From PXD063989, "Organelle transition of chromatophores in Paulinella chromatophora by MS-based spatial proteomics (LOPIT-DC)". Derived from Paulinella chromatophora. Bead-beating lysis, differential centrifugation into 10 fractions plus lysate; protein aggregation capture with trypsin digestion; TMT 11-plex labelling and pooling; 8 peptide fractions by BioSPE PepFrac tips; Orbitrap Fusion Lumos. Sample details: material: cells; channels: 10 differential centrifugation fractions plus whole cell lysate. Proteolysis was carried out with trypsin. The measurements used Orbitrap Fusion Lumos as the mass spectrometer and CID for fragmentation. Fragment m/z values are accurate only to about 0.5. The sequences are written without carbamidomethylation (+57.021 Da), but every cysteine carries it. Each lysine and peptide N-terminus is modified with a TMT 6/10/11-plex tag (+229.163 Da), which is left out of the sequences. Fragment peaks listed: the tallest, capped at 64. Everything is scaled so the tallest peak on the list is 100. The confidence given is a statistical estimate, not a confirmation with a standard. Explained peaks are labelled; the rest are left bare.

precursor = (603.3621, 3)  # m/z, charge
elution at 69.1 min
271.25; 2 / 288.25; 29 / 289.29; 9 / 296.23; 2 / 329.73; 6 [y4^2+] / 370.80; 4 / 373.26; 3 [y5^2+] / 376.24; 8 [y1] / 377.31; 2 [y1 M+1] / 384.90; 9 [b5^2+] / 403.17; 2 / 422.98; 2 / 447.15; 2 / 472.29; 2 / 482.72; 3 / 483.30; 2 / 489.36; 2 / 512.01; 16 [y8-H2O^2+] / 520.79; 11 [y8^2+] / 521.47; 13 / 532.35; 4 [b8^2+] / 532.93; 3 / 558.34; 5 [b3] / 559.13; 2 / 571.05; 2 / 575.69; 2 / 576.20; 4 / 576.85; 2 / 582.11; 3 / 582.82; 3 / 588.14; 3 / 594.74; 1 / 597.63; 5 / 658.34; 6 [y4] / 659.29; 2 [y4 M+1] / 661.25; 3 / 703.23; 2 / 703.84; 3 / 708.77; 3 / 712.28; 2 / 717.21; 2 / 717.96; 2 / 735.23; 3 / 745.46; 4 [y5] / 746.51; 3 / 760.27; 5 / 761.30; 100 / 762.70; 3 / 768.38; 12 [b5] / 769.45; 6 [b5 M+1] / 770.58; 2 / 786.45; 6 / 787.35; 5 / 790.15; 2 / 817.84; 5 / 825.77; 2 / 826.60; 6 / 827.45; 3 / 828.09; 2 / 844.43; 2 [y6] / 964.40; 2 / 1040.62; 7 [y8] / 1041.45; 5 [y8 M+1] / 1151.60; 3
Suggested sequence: AEQPIPVVSPNAK
P(correct): 0.99
Modifications: only the fixed ones
Elemental formula: C76[13C]8H140N18[15N]2O23
From protein: Phycobilisome linker polypeptide (cpcC, B1X535)
Residues: 195-207
Cleavage: one end was not made by the enzyme
Stretches of unproven order: A1-Q3, P4-I5, P6-V7, P10-A12